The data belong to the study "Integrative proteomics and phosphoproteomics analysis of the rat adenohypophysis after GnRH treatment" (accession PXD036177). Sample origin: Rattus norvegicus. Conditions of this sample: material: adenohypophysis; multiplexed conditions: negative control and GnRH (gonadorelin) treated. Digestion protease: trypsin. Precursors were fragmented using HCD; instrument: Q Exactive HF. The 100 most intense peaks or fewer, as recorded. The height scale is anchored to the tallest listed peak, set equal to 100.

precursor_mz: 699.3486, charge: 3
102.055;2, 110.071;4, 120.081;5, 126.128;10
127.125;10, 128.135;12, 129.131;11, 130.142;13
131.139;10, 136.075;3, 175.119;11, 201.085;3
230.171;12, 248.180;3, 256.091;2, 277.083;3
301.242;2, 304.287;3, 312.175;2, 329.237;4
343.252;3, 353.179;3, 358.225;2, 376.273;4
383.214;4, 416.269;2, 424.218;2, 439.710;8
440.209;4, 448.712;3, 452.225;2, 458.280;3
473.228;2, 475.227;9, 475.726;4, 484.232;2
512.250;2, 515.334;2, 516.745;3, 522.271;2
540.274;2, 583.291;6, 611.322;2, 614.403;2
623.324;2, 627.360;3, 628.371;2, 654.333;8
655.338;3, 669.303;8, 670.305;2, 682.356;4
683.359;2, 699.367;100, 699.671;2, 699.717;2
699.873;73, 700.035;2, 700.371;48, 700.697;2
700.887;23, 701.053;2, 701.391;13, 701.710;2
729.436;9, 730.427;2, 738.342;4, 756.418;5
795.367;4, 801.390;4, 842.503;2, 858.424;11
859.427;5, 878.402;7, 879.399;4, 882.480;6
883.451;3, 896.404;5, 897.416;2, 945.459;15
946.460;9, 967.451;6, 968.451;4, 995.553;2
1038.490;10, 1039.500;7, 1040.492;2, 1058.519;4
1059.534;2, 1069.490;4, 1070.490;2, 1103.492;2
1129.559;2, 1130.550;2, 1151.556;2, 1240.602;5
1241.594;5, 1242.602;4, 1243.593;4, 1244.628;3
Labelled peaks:
175.119,y1
312.175,y2
383.214,y3
512.250,y4
583.291,y5
654.333,y6
801.390,y7
858.424,y8
945.459,y9
473.228,y9^2+
1058.519,y10
1129.559,y11
522.271,b2
623.324,b3
738.342,b4
795.367,b5
896.404,b6
967.451,b7
1038.490,b8
1151.556,b9
878.402,b6-H2O
102.055,immonium E
110.071,immonium H
120.081,immonium F
136.075,immonium Y
230.171,whole tag
126.128,reporter
127.125,reporter
128.135,reporter
129.131,reporter
130.142,reporter
131.139,reporter
655.338,y6 iso1
859.427,y8 iso1
879.399,b6-H2O iso1
946.460,y9 iso1
968.451,b7 iso1
1039.500,b8 iso1
Match: [TMT6plex]-EYTDGTAALSGFAAEAHR
Estimated confidence: 99%
Modifications: a TMT 6/10/11-plex tag on the N-terminus; Explained intensity: 35%; Order taken from the database: E1-Y2